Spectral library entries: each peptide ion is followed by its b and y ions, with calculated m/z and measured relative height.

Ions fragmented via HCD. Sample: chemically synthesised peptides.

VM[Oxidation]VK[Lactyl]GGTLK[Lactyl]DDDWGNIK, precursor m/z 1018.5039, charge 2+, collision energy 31
147.113/115 (y1),
247.111/999 (b2),
260.197/93 (y2),
346.180/518 (b3),
374.240/54 (y3),
431.261/231 (y4),
546.296/281 (b4),
581.772/23 (y9 2+),
603.317/70 (b5),
617.341/269 (y5),
638.314/12 (y10 2+),
660.339/28 (b6),
732.367/77 (y6),
761.386/4 (b7),
845.918/27 (y14 2+),
847.394/231 (y7),
874.470/21 (b8),
895.452/85 (y15 2+),
962.421/254 (y8),
1074.586/56 (b9),
1162.537/394 (y9),
1189.613/25 (b10),
1275.622/165 (y10),
1376.669/126 (y11),
1419.667/37 (b12),
1433.691/238 (y12),
1490.712/700 (y13),
1690.828/179 (y14),
1789.897/132 (y15)

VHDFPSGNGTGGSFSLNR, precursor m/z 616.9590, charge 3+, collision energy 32
175.119/999 (y1),
237.135/259 (b2),
289.162/78 (y2),
352.162/162 (b3),
362.193/58 (y6 2+),
402.246/184 (y3),
419.214/53 (y8 2+),
427.693/14 (b8 2+),
489.278/347 (y4),
499.230/303 (b4),
555.270/139 (y11 2+),
607.265/35 (b13 2+),
627.297/24 (y13 2+),
636.346/125 (y5),
683.315/132 (b6),
723.378/96 (y6),
740.336/12 (b7),
749.358/287 (y15 2+),
780.400/261 (y7),
837.421/447 (y8),
854.379/48 (b8),
911.401/31 (b9),
938.469/79 (y9),
1012.448/21 (b10)

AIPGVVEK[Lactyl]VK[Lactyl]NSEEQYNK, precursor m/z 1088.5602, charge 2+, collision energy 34
147.113/589 (y1),
185.128/136 (b2),
261.156/642 (y2),
424.219/378 (y3),
438.271/127 (b5),
552.278/327 (y4),
681.320/469 (y5),
810.363/187 (y6),
897.395/300 (y7),
996.500/250 (y16 2+),
1011.438/614 (y8),
1211.554/999 (y9),
1310.622/636 (y10),
1510.738/375 (y11),
1639.781/378 (y12),
1738.849/227 (y13)

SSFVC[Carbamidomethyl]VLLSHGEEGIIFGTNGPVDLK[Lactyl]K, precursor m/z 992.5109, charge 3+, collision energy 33
147.113/999 (y1),
322.140/455 (b3),
347.229/549 (y2),
460.313/489 (y3),
575.340/521 (y4),
771.461/563 (y6),
828.483/598 (y7),
1100.595/974 (y10),
1247.663/633 (y11),
1278.162/461 (y23 2+),
1360.747/885 (y12)

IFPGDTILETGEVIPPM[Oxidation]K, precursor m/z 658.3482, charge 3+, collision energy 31
147.113/107 (y1),
244.631/83 (y4 2+),
261.160/208 (b2),
294.148/32 (y2),
391.201/107 (y3),
488.254/999 (y4),
494.263/11 (y9 2+),
601.338/216 (y5),
700.406/59 (y6),
744.393/96 (b7),
829.449/45 (y7),
856.942/53 (y16 2+),
886.470/99 (y8),
987.518/10 (y9),
1116.561/9 (y10),
1144.589/6 (b11),
1273.631/40 (b12),
1342.729/9 (y12)

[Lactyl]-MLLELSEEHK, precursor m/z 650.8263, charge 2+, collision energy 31
147.113/99 (y1),
204.069/357 (b1),
284.172/264 (y2),
317.153/999 (b2),
371.690/11 (y6 2+),
413.214/101 (y3),
430.237/213 (b3),
492.753/90 (y8 2+),
549.295/65 (y9 2+),
559.280/116 (b4),
629.289/313 (y5),
672.364/10 (b5),
742.373/470 (y6),
871.416/567 (y7),
984.500/462 (y8),
1097.584/94 (y9)

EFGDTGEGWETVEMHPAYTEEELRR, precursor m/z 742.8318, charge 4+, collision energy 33
175.119/399 (y1),
277.118/112 (b2),
351.698/48 (y5 2+),
620.969/63 (y15 3+),
632.320/789 (y10 2+),
700.849/363 (y11 2+),
766.370/464 (y12 2+),
830.891/808 (y13 2+),
880.425/567 (y14 2+),
930.949/999 (y15 2+),
995.470/697 (y16 2+),
1088.510/140 (y17 2+),
1117.021/353 (y18 2+),
1210.053/126 (y20 2+),
1263.633/124 (y10)

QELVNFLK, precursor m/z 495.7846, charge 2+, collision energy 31
147.113/760 (y1),
258.108/181 (b2),
260.197/367 (y2),
261.158/48 (y4 2+),
310.692/8 (y5 2+),
367.234/72 (y6 2+),
371.193/61 (b3),
407.265/267 (y3),
470.261/42 (b4),
521.308/999 (y4),
584.304/19 (b5),
620.377/651 (y5),
731.372/37 (b6),
733.461/658 (y6),
862.503/123 (y7)

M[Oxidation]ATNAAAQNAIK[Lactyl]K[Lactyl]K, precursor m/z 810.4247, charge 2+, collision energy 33
147.113/271 (y1),
219.080/999 (b2),
320.127/249 (b3),
347.229/639 (y2),
434.170/142 (b4),
505.208/457 (b5),
547.345/939 (y3),
660.429/360 (y4),
731.466/280 (y5),
845.509/483 (y6),
973.568/354 (y7),
1044.605/881 (y8),
1115.642/916 (y9),
1186.679/351 (y10),
1300.722/390 (y11),
1401.770/240 (y12)

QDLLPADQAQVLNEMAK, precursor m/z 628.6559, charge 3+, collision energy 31
147.113/323 (y1),
218.150/210 (y2),
244.093/551 (b2),
349.190/36 (y3),
357.177/578 (b3),
470.261/618 (b4),
478.233/104 (y4),
567.314/262 (b5),
592.276/461 (y5),
638.351/122 (b6),
705.360/722 (y6),
707.853/106 (y13 2+),
753.378/177 (b7),
764.395/7 (y14 2+),
804.428/999 (y7),
881.436/88 (b8),
932.487/246 (y8),
952.473/10 (b9),
1003.524/201 (y9),
1080.532/13 (b10),
1179.600/10 (b11)

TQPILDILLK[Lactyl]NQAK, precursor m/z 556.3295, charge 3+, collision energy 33
147.113/167 (y1),
218.150/121 (y2),
230.114/445 (b2),
346.208/148 (y3),
387.229/176 (y6 2+),
440.250/339 (b4),
460.251/534 (y4),
553.334/86 (b5),
660.367/999 (y5),
668.361/228 (b6),
773.452/907 (y6),
781.445/252 (b7),
886.536/358 (y7),
894.529/67 (b8),
1114.647/90 (y9),
1227.731/166 (y10)

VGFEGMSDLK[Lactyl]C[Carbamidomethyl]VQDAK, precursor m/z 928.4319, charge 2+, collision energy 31
147.113/900 (y1),
157.097/688 (b2),
218.150/894 (y2),
304.166/474 (b3),
333.177/999 (y3),
433.208/313 (b4),
461.235/705 (y4),
490.230/123 (b5),
560.304/643 (y5),
618.300/80 (y10 2+),
621.270/72 (b6),
683.821/34 (y11 2+),
708.302/14 (b7),
720.334/93 (y6),
762.347/85 (b13 2+),
823.329/134 (b8),
936.413/27 (b9),
1296.560/46 (b11),
1423.656/256 (y12)

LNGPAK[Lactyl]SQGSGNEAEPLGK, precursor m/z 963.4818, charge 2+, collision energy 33
147.113/56 (y1),
204.134/329 (y2),
228.134/51 (b2),
285.156/57 (b3),
317.218/53 (y3),
414.271/999 (y4),
453.246/44 (b5),
543.314/84 (y5),
614.351/89 (y6),
743.393/44 (y7),
821.408/47 (y16 2+),
849.918/41 (y17 2+),
914.458/102 (y9),
1001.490/109 (y10),
1058.511/268 (y11),
1186.570/74 (y12),
1273.602/440 (y13),
1473.718/68 (y14)